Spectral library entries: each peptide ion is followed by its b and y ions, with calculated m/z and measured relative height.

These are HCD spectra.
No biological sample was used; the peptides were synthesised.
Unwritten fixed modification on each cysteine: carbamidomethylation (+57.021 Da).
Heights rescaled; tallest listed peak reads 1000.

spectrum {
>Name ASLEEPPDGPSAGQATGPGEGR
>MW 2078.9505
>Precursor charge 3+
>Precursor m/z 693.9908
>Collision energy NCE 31
175.119:334 y1
181.095:45 y3++
232.140:147 y2
258.132:300 y5++
272.160:174 b3
286.643:41 y6++
361.183:11 y3
372.685:11 y8++
401.203:293 b4
418.204:67 y4
465.225:149 y10++
515.257:334 y5
530.246:216 b5
572.279:581 y6
592.786:51 y13++
621.297:47 y14++
673.326:441 y7
727.337:186 y16++
744.363:333 y8
775.863:1000 y17++
872.422:85 y9
896.400:46 b9
929.444:280 y10
961.448:72 y20++
1000.481:76 y11
1080.484:25 b11
1184.565:53 y13
1208.543:10 b13
1241.587:27 y14
1356.614:7 y15
}

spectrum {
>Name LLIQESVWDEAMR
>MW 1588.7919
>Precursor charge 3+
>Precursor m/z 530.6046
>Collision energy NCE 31
175.119:677 y1
227.175:506 b2
306.159:147 y2
340.259:154 b3
377.197:321 y3
404.176:62 y6++
468.318:65 b4
506.239:487 y4
597.361:115 b5
621.266:1000 y5
684.393:26 b6
783.461:61 b7
807.345:978 y6
906.414:75 y7
969.540:73 b8
1084.567:7 b9
1122.488:95 y9
}

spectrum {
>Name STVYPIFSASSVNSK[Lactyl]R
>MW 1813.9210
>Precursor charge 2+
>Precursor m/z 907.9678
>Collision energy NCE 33
175.119:231 y1
288.155:205 b3
576.310:85 y4
762.410:134 y6
849.442:212 y7
920.480:246 y8
1007.512:457 y9
1154.580:532 y10
1267.664:116 y11
1364.717:1000 y12
1527.780:100 y13
}

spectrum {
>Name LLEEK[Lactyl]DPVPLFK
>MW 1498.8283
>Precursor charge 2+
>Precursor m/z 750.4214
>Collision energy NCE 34
147.113:152 y1
227.175:295 b2
294.181:260 y2
356.218:60 b3
407.265:91 y3
485.261:21 b4
504.318:1000 y4
603.386:29 y5
700.439:434 y6
815.466:183 y7
1015.582:104 y8
1144.625:107 y9
1273.667:194 y10
1386.751:24 y11
}

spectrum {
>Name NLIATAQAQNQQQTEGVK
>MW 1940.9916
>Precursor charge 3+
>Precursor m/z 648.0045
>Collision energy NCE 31
147.113:363 y1
228.134:1000 b2
246.181:59 y2
303.203:247 y3
341.218:558 b3
395.209:55 y7++
412.255:145 b4
432.245:136 y4
513.303:53 b5
516.259:50 y9++
533.293:261 y5
580.289:9 y10++
584.340:73 b6
661.352:255 y6
679.837:26 y12++
712.399:53 b7
715.355:12 y13++
765.879:9 y14++
783.436:23 b8
789.410:248 y7
801.398:16 y15++
857.940:48 y16++
917.469:193 y8
1031.512:351 y9
1159.570:151 y10
1230.607:160 y11
1358.666:23 y12
}

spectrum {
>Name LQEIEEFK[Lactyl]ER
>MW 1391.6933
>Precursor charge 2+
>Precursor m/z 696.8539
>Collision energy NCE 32
175.119:838 y1
242.150:926 b2
304.162:187 y2
371.193:667 b3
504.278:157 y3
511.761:22 y7++
613.319:84 b5
651.346:552 y4
780.389:366 y5
909.431:763 y6
1022.515:833 y7
1151.558:1000 y8
1279.616:34 y9
}

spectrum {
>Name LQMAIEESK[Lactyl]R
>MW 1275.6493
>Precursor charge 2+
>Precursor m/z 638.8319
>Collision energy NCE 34
175.119:426 y1
242.150:646 b2
373.190:62 b3
375.235:46 y2
444.228:39 b4
462.267:114 y3
591.310:159 y4
720.352:479 y5
833.436:318 y6
904.473:421 y7
1035.514:1000 y8
}

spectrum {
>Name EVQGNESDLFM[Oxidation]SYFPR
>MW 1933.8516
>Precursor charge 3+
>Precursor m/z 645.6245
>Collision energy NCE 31
136.589:7 y2++
175.119:978 y1
229.118:492 b2
272.172:763 y2
335.171:29 y5++
357.177:131 b3
408.689:126 y6++
419.240:621 y3
482.223:176 y7++
528.241:197 b5
538.765:59 y8++
582.303:472 y4
657.284:94 b6
669.336:1000 y5
744.316:21 b7
816.371:581 y6
853.878:47 y14++
859.343:270 b8
903.412:29 y15++
963.439:439 y7
972.427:110 b9
1076.523:41 y8
1119.495:3 b10
1191.550:45 y9
1266.531:6 b11
1278.582:24 y10
1407.625:15 y11
}